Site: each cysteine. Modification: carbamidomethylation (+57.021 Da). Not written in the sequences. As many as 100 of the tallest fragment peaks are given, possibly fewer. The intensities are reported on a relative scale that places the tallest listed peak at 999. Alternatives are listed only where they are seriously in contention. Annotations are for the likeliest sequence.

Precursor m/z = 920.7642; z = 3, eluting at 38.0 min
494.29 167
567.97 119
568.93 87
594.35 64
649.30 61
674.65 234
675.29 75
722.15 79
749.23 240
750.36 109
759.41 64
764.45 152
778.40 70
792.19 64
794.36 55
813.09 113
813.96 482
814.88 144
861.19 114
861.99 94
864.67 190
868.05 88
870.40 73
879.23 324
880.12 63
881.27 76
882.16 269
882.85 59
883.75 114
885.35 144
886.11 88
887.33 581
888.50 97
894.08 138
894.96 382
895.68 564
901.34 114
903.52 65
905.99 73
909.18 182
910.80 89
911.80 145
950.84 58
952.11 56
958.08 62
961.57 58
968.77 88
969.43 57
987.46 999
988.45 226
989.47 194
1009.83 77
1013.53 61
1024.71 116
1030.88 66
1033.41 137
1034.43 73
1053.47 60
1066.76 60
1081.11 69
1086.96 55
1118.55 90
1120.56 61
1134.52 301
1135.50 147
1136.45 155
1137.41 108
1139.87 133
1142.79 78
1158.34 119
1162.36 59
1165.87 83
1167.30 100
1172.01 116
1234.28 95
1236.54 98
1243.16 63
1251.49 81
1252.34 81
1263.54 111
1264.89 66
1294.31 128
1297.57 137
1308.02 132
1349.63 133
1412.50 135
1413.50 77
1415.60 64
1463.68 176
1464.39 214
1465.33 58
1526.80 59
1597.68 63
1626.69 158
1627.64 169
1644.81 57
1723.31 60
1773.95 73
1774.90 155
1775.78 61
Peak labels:
- y5, 675.29
- y8 +PNT, 987.46
- y8++, 494.29
- y9 +F, 1134.52
- y9++, 567.97
- y10 +Y, 1297.57
- y10++, 649.30
- y11 +D, 1412.50
- y13++ +VI, 813.09
- y15++ +GE, 905.99
- y19++, 1165.87
- y21++ +VA, 1251.49
- b6, 722.15
- b10, 1136.45
- b13 +VID, 1463.68
- b14 +Y, 1626.69
- b14++, 813.96
- b15++ +F, 887.33
- y6-NH3, 759.41
- y8-H2O, 969.43
- b10-H2O, 1118.55
- y8 M+1, 988.45
- y9 M+1, 1135.50
- b10 M+1, 1137.41
- y11 M+1, 1413.50
- b14 M+1, 1627.64
What it could be:
1) VCVAYELDGEVIDYFPNTEELER, 90%
Formula: C122H182N28O43S; Precursor error: +2.6 ppm; Organism: Eubacterium limosum; Measured neutral mass: 2759.271 Da; Order not shown by the fragments: V1-C2, V3-A4, Y5-E6, L7-D8, G9-E10, V11-I12, P16-T18, E19-R23

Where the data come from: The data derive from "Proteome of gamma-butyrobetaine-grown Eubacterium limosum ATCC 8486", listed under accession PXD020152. Sample origin: Eubacterium limosum. Proteolysis was carried out with trypsin. MS instrument: Orbitrap Fusion. The fragment scans are low resolution (about ±0.5 m/z).